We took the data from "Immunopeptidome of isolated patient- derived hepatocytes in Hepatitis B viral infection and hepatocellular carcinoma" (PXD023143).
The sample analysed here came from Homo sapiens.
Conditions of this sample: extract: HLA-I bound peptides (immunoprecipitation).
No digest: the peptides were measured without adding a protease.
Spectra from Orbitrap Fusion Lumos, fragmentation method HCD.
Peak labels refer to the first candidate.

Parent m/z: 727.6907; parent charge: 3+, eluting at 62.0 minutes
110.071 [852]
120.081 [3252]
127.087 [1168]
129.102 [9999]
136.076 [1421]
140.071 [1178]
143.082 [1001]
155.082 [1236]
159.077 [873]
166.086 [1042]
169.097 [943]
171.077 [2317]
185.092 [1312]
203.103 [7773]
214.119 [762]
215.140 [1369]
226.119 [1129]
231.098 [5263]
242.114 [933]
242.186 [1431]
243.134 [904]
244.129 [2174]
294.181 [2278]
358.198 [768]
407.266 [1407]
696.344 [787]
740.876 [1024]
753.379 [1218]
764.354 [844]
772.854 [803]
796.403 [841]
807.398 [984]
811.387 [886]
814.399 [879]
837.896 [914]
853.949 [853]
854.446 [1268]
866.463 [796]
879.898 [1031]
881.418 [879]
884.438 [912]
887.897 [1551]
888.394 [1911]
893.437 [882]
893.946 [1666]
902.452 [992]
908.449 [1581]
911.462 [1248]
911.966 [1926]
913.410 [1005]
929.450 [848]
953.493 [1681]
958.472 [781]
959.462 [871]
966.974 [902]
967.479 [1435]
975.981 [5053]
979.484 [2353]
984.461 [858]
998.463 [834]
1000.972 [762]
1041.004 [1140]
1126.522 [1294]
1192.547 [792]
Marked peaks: immonium H (110.071) | immonium F (120.081) | y1 (166.086) | a2 (203.103) | b2 (231.098) | y2 (294.181) | y3 (407.266) | y7 (753.379) | y15(2+) (853.949) | y15(2+) M+1 (854.446) | y8 (866.463) | b16(2+) (887.897) | b16(2+) M+1 (888.394) | y16-H2O(2+) (902.452) | y16(2+) (911.462) | y16(2+) M+1 (911.966) | y9 (953.493) | y17-H2O(2+) (966.974) | y17-H2O(2+) M+1 (967.479) | y17(2+) (975.981)
Call: TEEDLNNHFKSLGSSDLKF - confident, 99%
Modifications: none | Chemical formula: C95H145N25O34 | Calculated monoisotopic mass: 2180.0386 Da | Precursor error: +5.4 ppm | Cleavages seen: 9 of 18 | Protein: 3-hydroxyisobutyryl-CoA hydrolase, mitochondrial (HIBCH, Q6NVY1) | Position in protein: 368-386 | Organism: Homo sapiens | Neutral mass: 2180.050 Da | Stretches of unproven order: T1-E2, L5-K10, G13-D16